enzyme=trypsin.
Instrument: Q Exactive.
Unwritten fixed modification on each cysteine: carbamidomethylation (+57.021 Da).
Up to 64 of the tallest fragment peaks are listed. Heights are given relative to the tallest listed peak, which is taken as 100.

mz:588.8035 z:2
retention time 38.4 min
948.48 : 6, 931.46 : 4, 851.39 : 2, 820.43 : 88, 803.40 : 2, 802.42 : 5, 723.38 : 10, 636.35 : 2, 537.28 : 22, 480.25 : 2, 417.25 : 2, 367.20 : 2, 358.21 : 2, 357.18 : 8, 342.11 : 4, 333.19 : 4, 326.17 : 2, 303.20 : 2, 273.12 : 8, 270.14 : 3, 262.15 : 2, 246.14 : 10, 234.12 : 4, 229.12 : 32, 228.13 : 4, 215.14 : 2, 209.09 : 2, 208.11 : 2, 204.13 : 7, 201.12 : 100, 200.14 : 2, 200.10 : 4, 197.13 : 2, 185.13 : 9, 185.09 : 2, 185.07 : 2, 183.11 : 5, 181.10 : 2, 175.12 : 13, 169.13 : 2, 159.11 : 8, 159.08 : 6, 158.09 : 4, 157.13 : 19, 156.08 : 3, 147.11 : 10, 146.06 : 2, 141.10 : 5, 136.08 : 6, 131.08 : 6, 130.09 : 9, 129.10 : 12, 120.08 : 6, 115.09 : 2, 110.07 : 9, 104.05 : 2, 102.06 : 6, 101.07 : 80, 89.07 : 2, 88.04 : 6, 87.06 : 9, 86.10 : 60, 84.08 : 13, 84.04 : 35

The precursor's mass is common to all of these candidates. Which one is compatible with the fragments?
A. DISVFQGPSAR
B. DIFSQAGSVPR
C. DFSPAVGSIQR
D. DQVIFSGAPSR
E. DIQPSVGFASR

E, that is, DIQPSVGFASR.

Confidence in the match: 99%
Fragment assignments:
175.12 → y1
262.15 → y2
333.19 → y3
480.25 → y4
537.28 → y5
636.35 → y6
723.38 → y7
820.43 → y8
948.48 → y9
229.12 → b2
357.18 → b3
158.09 → y1-NH3
802.42 → y8-H2O
803.40 → y8-NH3
931.46 → y9-NH3
88.04 → a1
201.12 → a2
131.08 → int AS-CO
159.08 → int AS
185.09 → int PS
84.04 → imm. Q-NH3
86.10 → imm. L/I
101.07 → imm. Q
120.08 → imm. F